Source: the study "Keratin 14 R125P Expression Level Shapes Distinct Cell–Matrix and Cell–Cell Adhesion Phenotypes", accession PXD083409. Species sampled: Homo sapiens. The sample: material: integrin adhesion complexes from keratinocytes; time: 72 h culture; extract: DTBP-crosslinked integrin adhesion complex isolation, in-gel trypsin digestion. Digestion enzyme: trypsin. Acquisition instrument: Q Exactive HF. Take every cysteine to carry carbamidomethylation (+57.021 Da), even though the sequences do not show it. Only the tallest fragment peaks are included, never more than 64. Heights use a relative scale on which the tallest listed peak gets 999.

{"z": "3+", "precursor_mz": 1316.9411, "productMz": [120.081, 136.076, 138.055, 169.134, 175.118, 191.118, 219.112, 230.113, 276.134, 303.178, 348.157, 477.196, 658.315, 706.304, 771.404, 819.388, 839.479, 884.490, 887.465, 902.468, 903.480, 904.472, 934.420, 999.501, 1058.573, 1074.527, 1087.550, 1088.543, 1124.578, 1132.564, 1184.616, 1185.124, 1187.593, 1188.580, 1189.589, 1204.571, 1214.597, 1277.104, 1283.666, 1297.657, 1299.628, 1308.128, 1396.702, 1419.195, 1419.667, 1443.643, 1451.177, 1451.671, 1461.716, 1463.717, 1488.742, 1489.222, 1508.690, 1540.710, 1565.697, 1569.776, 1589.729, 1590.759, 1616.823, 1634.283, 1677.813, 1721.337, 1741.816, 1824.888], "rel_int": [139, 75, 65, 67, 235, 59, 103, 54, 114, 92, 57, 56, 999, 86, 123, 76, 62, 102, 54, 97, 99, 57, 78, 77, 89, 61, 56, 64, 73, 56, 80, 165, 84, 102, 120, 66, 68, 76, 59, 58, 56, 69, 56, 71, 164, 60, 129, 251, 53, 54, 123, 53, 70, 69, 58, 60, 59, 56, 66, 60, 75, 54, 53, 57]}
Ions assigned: 658.315 = y5, 1451.671 = y27^2+ 13C, 175.118 = y1, 120.081 = F immonium, 1451.177 = y27^2+, 771.404 = y6, 219.112 = b2, 884.490 = y7, 303.178 = y2, 706.304 = b6, 934.420 = b8, 999.501 = y8, 819.388 = b7, 1214.597 = y10, 191.118 = a2, 1589.729 = y13, 348.157 = b3, 477.196 = b4, 1396.702 = y12-CH4SO, 230.113 = int. TQ
What it could be:
* AFEETQIDIPGGGSHGGSTMSLWEVM[Oxidation]QSDLIPEEQR selected as M+1 (0.80)